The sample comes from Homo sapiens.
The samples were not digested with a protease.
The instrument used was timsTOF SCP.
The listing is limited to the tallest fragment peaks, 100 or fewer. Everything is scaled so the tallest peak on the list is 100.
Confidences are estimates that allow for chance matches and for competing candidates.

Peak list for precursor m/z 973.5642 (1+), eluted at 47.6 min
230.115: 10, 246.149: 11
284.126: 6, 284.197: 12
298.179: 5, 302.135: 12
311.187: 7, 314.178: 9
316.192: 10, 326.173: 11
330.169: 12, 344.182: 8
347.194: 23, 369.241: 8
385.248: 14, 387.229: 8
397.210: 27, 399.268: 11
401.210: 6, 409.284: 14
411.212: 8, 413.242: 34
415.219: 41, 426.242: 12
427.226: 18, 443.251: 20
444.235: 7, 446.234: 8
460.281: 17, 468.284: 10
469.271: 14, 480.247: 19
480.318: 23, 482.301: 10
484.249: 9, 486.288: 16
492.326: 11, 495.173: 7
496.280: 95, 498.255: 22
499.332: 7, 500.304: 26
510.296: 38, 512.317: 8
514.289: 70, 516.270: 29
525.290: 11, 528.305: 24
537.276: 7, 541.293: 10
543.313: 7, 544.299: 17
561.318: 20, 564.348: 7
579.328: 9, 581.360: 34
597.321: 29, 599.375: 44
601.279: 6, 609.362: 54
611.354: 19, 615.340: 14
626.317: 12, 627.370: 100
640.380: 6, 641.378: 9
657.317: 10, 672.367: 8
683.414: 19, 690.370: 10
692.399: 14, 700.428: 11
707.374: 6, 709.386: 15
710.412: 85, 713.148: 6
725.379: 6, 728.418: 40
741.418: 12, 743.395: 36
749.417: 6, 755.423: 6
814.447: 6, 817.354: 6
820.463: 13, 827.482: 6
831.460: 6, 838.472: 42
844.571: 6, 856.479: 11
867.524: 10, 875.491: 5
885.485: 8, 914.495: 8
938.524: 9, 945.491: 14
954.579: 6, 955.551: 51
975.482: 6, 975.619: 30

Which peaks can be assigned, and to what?
b6: 627.370
b5-18: 496.280
b7-18: 710.412
b5: 514.289
b6-18: 609.362
prec-18: 955.551
a6: 599.375
b8-18: 838.472
internal LAET: 415.219
b7: 728.418
y7-18: 743.395
b4: 413.242
y3: 347.194
y5: 561.318
y4-17: 443.251
y5-17: 544.299
y4: 460.281
a5: 486.288
a4: 385.248
b3: 284.197
internal AET: 302.135
internal ETL-18: 326.173
a7: 700.428
y2: 246.149
b8: 856.479
internal TLT: 316.192
internal TQ: 230.115
y6: 690.370
internal ETL: 344.182
y6-18: 672.367
y5-18: 543.313
internal AET-18: 284.126
internal TLT-18: 298.179

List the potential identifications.
1. VLAETLTQV, strong

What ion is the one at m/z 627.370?
The peak at m/z 627.370 is b6: the first 6 residues (VLAETL), charge 1+.

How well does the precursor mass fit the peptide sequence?
Expected m/z 973.5564; deviation +8.0 ppm.

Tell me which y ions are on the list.
y2, y3, y4, y5 and y6.

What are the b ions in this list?
b3, b4, b5, b6, b7 and b8.